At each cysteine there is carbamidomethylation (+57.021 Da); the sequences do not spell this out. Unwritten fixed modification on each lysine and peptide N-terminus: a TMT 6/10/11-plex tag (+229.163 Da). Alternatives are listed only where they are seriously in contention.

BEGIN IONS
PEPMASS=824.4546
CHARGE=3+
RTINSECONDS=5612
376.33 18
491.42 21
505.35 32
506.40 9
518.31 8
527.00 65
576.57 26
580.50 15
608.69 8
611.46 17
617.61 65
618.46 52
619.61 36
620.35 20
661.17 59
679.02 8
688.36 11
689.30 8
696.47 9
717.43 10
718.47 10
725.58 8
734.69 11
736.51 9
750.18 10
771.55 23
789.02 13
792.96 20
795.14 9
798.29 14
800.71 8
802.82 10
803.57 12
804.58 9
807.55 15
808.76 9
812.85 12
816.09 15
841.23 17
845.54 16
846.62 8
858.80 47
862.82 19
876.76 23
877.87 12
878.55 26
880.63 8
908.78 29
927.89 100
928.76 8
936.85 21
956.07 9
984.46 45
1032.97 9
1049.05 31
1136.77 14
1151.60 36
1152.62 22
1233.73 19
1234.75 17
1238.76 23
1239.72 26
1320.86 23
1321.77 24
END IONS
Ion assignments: 376.33 y1+ +K; 505.35 y2+ +E; 717.43 y4+ +VI; 845.54 y5+ +Q; 1136.77 y7+ +YQ; 1233.73 y8+ +P; 617.61 y8++; 1320.86 y9+ +S; 661.17 y9++; 696.47 b4+; 491.42 b7++ +GNN; 527.00 b8++ +A; 1151.60 b9+ +V; 576.57 b9++; 1238.76 b10+ +S; 750.18 b12++ +PY; 927.89 b15++ +QQV; 984.46 b16++ +I; 725.58 a5+; 506.40 y2+ M+1; 846.62 y5+ M+1; 1152.62 b9+ M+1; 1234.75 y8+ M+1; 1321.77 y9+ M+1
Candidate: HVVMGNNAVSPYQQVIEK - 99%
Elemental formula: C104[13C]8H181N27[15N]2O31S | Calculated monoisotopic mass: 2470.3408 Da | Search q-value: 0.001 | Termini: one end was not made by the enzyme | Residues the ladder does not order: H1-M4, G5-N7

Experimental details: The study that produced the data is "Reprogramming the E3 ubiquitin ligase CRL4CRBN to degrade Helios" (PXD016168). Organism: Homo sapiens. The sample: run type: fraction series; strain: Jurkat; material: cells; health: T-cell acute lymphoblastic leukemia cell line; time: 4 hours; tmt channels: vehicle (DMSO) x3, ALV1 1 µM, ALV2 1 µM; fraction: 11. The proteins were cleaved with trypsin. Data were collected with CID fragmentation on Orbitrap Fusion Lumos. Fragment tolerance: 0.5 m/z.